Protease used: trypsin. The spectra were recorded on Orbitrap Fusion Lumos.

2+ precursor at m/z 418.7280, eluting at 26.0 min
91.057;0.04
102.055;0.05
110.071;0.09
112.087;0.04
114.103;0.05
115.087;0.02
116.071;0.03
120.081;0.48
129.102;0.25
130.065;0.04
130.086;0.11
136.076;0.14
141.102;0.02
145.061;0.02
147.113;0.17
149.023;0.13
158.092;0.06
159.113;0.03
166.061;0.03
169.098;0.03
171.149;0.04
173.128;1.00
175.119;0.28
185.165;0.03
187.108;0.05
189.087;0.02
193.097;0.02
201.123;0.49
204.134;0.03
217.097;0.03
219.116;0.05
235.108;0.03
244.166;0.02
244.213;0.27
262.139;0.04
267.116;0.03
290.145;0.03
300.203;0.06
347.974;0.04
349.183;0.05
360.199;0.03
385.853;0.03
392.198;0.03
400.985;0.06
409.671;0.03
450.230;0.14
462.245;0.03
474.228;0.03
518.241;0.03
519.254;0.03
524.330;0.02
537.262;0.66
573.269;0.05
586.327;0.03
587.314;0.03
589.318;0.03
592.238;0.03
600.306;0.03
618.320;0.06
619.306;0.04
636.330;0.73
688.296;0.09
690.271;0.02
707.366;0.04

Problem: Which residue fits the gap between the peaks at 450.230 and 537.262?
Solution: gap=87.032; residue=serine (S); residue mass=87.032

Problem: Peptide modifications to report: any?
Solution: Modifications to report: none.

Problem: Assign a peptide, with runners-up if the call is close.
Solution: {"SLVSTSSR": "99%"}

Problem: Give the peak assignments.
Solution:
175.119 y1+
349.183 y3+
450.230 y4+
537.262 y5+
636.330 y6+
201.123 b2+
158.092 y1-NH3+
519.254 y5-H2O+
618.320 y6-H2O+
619.306 y6-NH3+
173.128 a2+
159.113 int VS-CO
169.098 int VS-H2O
187.108 int VS
189.087 int ST
112.087 Imm-R-NH3

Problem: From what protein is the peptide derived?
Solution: PH domain-containing protein (EHI_127250, B1N2U3), residues 441 to 448.